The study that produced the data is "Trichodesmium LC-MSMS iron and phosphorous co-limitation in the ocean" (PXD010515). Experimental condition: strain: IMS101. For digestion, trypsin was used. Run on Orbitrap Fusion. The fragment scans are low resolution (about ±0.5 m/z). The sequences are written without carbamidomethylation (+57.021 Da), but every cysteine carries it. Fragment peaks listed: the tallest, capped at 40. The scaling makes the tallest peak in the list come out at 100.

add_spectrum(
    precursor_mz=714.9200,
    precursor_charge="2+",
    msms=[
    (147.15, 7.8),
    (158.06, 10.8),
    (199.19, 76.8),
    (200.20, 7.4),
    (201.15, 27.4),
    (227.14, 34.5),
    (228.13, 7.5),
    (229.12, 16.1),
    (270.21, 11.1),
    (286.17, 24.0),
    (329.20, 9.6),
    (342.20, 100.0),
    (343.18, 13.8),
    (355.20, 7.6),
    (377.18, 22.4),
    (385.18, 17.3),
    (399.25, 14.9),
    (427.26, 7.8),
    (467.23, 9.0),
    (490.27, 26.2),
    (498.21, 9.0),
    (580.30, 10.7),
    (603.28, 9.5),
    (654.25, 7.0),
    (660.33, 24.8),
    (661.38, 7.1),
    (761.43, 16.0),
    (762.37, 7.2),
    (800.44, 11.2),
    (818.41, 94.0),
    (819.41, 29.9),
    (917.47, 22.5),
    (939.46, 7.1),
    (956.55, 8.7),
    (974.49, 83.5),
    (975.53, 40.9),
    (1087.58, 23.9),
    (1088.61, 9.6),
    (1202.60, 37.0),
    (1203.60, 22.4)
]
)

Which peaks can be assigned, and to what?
[(147.15, "y1 +K"), (377.18, "y3 +TE"), (490.27, "y4 +L"), (603.28, "y5 +L"), (660.33, "y6 +G"), (761.43, "y7 +T"), (818.41, "y8 +G"), (917.47, "y9 +V"), (974.49, "y10 +G"), (1087.58, "y11 +I"), (1202.60, "y12 +D"), (227.14, "b2 +IL"), (342.20, "b3 +D"), (939.46, "b10"), (800.44, "y8-H2O"), (956.55, "y10-H2O"), (199.19, "a2"), (427.26, "a4"), (661.38, "y6 isotope"), (762.37, "y7 isotope"), (819.41, "y8 isotope"), (975.53, "y10 isotope"), (1088.61, "y11 isotope"), (1203.60, "y12 isotope")]

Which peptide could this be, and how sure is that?
ILDIGVGTGLLTEK 99%

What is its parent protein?
Methyltransferase type 12 (Tery_2156, Q113D4), residues 40 to 53.